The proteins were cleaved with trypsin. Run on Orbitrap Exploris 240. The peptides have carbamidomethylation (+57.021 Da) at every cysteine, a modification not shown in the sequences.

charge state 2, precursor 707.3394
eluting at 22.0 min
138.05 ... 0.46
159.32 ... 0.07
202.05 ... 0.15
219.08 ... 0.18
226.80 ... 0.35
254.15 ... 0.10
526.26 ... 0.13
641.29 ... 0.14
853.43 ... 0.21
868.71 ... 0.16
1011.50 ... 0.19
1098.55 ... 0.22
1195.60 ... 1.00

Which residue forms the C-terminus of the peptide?
R, arginine.

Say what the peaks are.
219.08	b2
526.26	y4
641.29	y5
853.43	y7
1011.50	y9
1098.55	y10
1195.60	y11

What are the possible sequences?
  AM[+15.9949]PSSALVDTYSR (very strong)

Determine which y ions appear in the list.
y4, y5, y7, y9, y10 and y11.